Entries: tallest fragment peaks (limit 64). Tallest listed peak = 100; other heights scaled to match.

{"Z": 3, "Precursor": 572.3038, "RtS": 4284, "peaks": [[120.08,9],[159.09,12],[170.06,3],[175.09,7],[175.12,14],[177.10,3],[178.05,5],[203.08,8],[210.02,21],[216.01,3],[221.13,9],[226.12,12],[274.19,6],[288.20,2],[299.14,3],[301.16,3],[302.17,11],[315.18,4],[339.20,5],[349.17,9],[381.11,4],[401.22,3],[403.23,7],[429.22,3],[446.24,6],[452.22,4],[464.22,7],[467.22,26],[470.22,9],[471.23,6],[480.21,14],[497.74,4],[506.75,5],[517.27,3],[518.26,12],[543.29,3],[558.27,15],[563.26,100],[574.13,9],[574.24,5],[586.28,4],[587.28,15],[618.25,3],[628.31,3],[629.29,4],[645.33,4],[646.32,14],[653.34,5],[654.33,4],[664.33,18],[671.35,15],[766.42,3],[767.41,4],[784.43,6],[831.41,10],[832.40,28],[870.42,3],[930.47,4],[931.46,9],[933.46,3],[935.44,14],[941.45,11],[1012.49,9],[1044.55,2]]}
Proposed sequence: QLGFPQIVWQN[+0.9840]EVR (strong); alternatively QLGFPQIVWQ[+0.9840]NEVR (very weak)
Positional isomers that this scan does not fully resolve.
Mods: deamidation on N11 | Error: +3.3 ppm | Intensity explained: 29% | Bond coverage: 10 of 13 | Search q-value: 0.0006 | Protein match: Phycobilisome rod-core linker polypeptide CpcG (cpcG, P73093) | Residues: 188-201 | Order not fixed by the main ion series: Q1-F4
Fragment annotation, taking the likeliest candidate:
immonium F 120.08
immonium W 159.09
y1 175.12
y2 274.19
PQI internal 339.20
y3 403.23
b4-NH3 429.22
b4 446.24
y4 518.26
b5 543.29
y5-H2O 628.31
y5-NH3 629.29
y5 646.32
b6-H2O 653.34
b6 671.35
b7-H2O 766.42
b7-NH3 767.41
b7 784.43
y6 832.40
y7 931.46
y8 1044.55

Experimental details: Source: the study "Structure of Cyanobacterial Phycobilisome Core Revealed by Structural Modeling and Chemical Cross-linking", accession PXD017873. Sample from Synechocystis sp. PCC 6803 substr. GT-S. Sample details: treatment: BS3 chemical cross-linking. Cleavage enzyme: trypsin. Spectrometer: Q Exactive HF.